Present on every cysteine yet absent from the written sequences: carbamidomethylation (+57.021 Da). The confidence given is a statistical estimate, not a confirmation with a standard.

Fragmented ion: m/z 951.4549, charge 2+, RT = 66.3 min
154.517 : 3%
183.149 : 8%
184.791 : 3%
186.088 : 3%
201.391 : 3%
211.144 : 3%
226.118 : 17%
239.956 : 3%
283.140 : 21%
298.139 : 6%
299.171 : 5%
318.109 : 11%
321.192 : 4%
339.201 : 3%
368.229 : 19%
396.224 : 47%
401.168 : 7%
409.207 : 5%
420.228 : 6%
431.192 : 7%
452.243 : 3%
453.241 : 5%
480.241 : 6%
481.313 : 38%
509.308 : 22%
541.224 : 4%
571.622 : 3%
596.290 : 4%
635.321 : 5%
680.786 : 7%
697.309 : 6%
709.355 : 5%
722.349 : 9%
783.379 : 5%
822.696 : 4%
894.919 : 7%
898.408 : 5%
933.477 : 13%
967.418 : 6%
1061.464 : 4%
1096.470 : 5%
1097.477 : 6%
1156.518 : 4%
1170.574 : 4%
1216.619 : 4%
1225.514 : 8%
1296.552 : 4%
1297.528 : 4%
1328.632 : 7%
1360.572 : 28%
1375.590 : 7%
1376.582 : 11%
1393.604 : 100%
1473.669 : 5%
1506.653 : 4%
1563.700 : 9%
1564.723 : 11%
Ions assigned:
y3: 420.228
y5: 635.321
y6: 722.349
y9: 1096.470
y10: 1225.514
y11: 1296.552
y12: 1393.604
y12²⁺: 697.309
y14: 1563.700
y16²⁺: 894.919
b2: 211.144
b3: 339.201
b4: 396.224
b5: 509.308
y12-H2O: 1375.590
y12-NH3: 1376.582
b3-H2O: 321.192
a2: 183.149
a4: 368.229
a5: 481.313
int. QG: 186.088
int. PQ: 226.118
int. PQG: 283.140
int. PAE: 298.139
int. QGL: 299.171
int. PAEEN: 541.224
y9 M+1: 1097.477
Proposed peptide: LPQGLPAEENMSNTCLK
ID confidence: high
Modifications: only the fixed ones
Calculated mass: 1900.9023 Da
Explained intensity: 68%
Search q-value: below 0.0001
From protein: Large ribosomal subunit protein uL30m (MRPL30, Q8TCC3)
Protein positions: 124-140
Protein's organism: Homo sapiens
Residues the ladder does not order: E9-M11, N13-T14, C15-K17

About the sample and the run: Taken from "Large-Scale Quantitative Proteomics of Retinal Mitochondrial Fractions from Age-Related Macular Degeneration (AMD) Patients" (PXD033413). Sampled organism(s): Homo sapiens. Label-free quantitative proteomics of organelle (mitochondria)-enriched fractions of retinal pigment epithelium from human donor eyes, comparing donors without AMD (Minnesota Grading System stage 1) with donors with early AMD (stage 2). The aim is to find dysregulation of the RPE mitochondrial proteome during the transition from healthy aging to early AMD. Conditions of this sample: material: retinal pigment epithelium, organelle-enriched fraction; clinical group: no AMD (Minnesota Grading System stage 1). Peptides were produced with trypsin as the protease. MS instrument: Orbitrap Fusion Lumos.